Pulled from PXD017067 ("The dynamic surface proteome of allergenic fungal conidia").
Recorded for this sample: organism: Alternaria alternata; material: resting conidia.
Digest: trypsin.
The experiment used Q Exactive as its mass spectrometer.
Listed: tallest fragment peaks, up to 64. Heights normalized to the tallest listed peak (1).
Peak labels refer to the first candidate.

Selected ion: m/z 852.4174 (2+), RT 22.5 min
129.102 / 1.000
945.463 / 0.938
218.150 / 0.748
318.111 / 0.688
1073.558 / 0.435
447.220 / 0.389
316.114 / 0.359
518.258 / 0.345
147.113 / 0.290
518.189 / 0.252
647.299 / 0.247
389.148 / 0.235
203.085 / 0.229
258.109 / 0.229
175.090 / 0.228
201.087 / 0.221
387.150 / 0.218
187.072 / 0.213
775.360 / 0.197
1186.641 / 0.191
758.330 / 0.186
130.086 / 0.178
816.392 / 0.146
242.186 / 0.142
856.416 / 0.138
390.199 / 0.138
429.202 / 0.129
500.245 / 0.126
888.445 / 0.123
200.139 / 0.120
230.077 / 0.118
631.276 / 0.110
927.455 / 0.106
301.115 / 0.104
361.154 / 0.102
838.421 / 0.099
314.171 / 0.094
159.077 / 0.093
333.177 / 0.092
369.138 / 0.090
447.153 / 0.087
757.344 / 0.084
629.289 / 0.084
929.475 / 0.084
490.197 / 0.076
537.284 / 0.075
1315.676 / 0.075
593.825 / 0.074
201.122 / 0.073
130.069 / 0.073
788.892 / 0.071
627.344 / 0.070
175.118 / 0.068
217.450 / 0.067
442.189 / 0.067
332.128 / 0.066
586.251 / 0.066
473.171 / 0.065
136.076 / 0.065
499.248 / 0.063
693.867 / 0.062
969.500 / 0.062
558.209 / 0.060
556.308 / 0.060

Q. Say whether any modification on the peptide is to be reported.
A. Nope.

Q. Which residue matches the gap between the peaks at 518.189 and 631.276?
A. The spacing comes out at 113.087. That corresponds to leucine or isoleucine (L/I), residue mass 113.084.

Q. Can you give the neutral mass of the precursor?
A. The calculation (m/z − 1.00728) × 2 returns 1702.820 Da.

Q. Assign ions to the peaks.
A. y1-H2O at 129.102, y1-NH3 at 130.086, y1 at 147.113, internal-AD-CO at 159.077, a2 at 175.090, internal-AD at 187.072, y2-H2O at 200.139, internal-AE at 201.087, y2-NH3 at 201.122, b2 at 203.085, y2 at 218.150, internal-GGD at 230.077, internal-LK at 242.186, internal-QE at 258.109, internal-AGGD at 301.115, internal-AEL at 314.171, internal-DAE at 316.114, b3 at 318.111, y3 at 333.177, a4 at 361.154, internal-ADAE at 387.150, b4 at 389.148, y4 at 390.199, y5 at 447.220, a5 at 490.197, y6-H2O at 500.245, b5 at 518.189, y6 at 518.258, y11^2 at 537.284, y12^2 at 593.825, y7-H2O at 629.289, b6 at 631.276, y7 at 647.299, y14^2 at 693.867, y8-H2O at 757.344, y8-NH3 at 758.330, y8 at 775.360, b8 at 816.392, y9 at 888.445, y10-H2O at 927.455, b9 at 929.475, y10 at 945.463, y11 at 1073.558, y12 at 1186.641, y13 at 1315.676

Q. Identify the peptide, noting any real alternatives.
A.
- MADAELKGIQEAGGDAK (very strong)